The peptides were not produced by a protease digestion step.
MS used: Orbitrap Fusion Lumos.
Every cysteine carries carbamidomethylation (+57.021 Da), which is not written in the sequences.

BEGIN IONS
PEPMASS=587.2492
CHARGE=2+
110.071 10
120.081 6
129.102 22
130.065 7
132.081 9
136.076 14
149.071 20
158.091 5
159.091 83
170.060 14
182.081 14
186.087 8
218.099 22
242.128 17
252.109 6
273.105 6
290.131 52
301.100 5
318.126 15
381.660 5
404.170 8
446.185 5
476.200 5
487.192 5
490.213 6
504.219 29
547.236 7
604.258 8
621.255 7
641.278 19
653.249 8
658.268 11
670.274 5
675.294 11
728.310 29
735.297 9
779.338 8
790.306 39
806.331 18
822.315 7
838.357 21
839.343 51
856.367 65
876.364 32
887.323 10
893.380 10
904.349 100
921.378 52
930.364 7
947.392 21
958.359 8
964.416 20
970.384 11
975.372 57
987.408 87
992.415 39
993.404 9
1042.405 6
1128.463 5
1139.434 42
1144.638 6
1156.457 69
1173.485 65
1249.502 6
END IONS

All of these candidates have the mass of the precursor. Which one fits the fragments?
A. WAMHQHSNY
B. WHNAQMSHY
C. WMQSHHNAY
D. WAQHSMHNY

Candidate C, WMQSHHNAY. Ion matches (b and y): 3 for A, 3 for B, 12 for C and 3 for D.

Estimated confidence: confident
Peaks accounted for: 110.071 (imm H), 136.076 (imm Y), 158.091 (internal NA-CO), 159.091 (imm W), 182.081 (y1), 186.087 (internal NA), 252.109 (internal HN), 290.131 (a2), 318.126 (b2), 404.170 (b6^2+), 446.185 (b3), 476.200 (internal SHHN), 487.192 (y4-NH3), 490.213 (internal QSHH), 504.219 (y4), 641.278 (y5), 653.249 (b5-NH3), 670.274 (b5), 728.310 (y6), 790.306 (b6-NH3), 838.357 (y7-H2O), 839.343 (y7-NH3), 856.367 (y7), 893.380 (a7), 904.349 (b7-NH3), 921.378 (b7), 964.416 (a8), 970.384 (y8-NH3), 987.408 (y8), 992.415 (b8), 1173.485 (prec)